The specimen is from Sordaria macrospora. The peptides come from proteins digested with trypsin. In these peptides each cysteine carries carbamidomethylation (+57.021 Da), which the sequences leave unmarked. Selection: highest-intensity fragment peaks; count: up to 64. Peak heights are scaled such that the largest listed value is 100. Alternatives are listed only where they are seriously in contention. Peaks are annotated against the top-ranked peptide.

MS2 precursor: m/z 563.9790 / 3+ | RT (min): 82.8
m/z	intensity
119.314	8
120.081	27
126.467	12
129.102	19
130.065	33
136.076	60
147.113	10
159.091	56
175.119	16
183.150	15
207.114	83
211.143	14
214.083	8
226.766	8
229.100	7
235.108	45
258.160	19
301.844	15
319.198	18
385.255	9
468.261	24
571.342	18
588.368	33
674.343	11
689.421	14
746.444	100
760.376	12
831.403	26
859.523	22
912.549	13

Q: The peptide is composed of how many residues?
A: Residue count: 16.

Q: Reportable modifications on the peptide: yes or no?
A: None.

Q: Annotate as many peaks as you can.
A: 129.102 (y1-H2O); 136.076 (immonium Y); 147.113 (y1); 159.091 (immonium W); 183.150 (int PI-CO); 207.114 (a2); 211.143 (int PI); 235.108 (b2); 319.198 (y3); 468.261 (int PIWA); 571.342 (y6-NH3); 588.368 (y6); 689.421 (y7); 746.444 (y8); 760.376 (b6); 831.403 (b7); 859.523 (y9); 912.549 (y10-H2O)

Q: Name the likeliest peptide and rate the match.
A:
- AYEPIWAIGTGLVATK (very strong)

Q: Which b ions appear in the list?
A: b2, b6 and b7.

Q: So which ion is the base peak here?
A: The signal at m/z 746.444 is annotated y8: the last 8 residues (GTGLVATK), charge 1+.

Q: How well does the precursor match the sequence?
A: Calc. m/z 563.9785, error +0.8 ppm.